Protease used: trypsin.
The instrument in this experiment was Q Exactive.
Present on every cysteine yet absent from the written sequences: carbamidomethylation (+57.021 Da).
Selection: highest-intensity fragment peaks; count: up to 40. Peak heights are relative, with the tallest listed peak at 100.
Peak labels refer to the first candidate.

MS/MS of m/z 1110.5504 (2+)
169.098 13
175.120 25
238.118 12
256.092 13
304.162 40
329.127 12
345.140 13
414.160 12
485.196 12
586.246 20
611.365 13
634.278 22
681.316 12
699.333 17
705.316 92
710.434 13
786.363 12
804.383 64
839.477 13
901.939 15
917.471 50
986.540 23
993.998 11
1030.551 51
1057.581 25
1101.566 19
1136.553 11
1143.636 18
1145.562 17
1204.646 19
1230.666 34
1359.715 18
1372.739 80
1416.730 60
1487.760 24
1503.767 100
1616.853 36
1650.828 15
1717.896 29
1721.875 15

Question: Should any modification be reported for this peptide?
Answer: No reportable modification.

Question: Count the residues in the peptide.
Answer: 22 residues.

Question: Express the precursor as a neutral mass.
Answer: Take the m/z, subtract 1.00728, multiply what remains by 2, and you get 2219.086 Da.

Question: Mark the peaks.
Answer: y1 175.120, b3-H2O 256.092, y2 304.162, b4 345.140, b5-H2O 414.160, b6-H2O 485.196, b7-H2O 586.246, y5 634.278, b8-H2O 699.333, y6 705.316, b9-H2O 786.363, b9 804.383, y8 917.471, y20-NH3++ 993.998, y9 1030.551, y10 1143.636, y11 1230.666, y12 1359.715, b15 1416.730, y14 1503.767, y15 1616.853, y16 1717.896

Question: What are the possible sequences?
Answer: DTGASATLSGESILLVANTDER [confident]

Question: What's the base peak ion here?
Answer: The signal at m/z 1503.767 corresponds to y14, namely the last 14 residues (SGESILLVANTDER), charge 1+.

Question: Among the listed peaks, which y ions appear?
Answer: y1, y2, y5, y6, y8, y9, y10, y11, y12, y14, y15 and y16.